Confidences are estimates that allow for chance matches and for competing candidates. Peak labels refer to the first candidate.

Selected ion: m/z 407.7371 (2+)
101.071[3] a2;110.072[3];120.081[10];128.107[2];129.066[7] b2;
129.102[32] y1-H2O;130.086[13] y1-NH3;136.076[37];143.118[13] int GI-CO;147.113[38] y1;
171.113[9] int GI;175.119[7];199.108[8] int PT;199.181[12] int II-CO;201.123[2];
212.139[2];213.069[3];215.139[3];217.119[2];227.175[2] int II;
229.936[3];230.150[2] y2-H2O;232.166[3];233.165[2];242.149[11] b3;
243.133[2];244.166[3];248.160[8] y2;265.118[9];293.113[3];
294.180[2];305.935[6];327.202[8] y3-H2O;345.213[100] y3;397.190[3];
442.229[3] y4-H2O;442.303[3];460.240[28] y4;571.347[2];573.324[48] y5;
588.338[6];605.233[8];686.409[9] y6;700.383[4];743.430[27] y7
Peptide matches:
- AGIIDPTK 99%
Chemical formula: C36H63N9O12 | Error: +0.0 ppm | Explained intensity: 75% | Bond coverage: 7 of 7 | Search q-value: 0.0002 | Protein: Chaperonin GroEL (groEL, B9L698) | Neutral mass: 813.460 Da | Residues the ladder does not order: none

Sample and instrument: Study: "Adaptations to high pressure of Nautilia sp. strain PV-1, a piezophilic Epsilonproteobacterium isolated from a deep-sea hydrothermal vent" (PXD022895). Sample: Nautilia sp. PV-1. Cells lysed in Laemmli buffer with sonication and urea, SDS-PAGE gel bands trypsin-digested, peptides desalted on a precolumn and separated on a 75 µm nano column; label-free spectral counting on Q Exactive HF with nanoelectrospray. Conditions of this sample: strain: PV-1; material: cells; genome: NZ_CP026530. Digestion enzyme: trypsin. Analysis was carried out on Q Exactive HF.